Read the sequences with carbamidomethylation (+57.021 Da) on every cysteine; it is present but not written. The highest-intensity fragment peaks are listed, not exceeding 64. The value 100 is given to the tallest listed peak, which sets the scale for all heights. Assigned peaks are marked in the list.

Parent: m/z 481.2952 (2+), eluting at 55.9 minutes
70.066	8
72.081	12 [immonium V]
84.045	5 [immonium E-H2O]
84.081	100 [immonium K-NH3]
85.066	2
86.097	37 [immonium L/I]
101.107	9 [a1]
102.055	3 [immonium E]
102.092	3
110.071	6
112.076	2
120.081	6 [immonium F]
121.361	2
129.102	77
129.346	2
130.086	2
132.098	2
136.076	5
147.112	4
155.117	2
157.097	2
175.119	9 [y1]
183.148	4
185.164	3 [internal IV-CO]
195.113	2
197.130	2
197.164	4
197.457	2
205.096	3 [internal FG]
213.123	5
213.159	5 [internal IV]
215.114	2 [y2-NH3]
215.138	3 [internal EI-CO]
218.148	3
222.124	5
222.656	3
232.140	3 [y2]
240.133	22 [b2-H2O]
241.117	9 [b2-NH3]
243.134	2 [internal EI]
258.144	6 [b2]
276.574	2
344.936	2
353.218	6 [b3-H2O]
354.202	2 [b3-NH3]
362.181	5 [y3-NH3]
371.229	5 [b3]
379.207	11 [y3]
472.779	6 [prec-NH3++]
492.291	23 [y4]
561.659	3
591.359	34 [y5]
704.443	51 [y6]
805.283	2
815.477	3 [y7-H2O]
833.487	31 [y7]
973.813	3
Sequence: KEIVIFGR
How sure: 99%
Modified residues: none
Calculated monoisotopic mass: 960.5757 Da
Explained intensity: 72%
Cleavages seen: 7 of 7
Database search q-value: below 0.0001
Organism: Bacillus atrophaeus
Residues the ladder does not order: none

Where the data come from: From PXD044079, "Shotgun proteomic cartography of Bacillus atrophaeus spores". Species sampled: Bacillus atrophaeus ATCC 9372. Sample conditions: strain: ATCC 9372; material: spores; extract: SDS-PAGE single band, trypsin digest. The proteins had been digested by trypsin. The mass spectrometer used for acquisition was Q Exactive HF.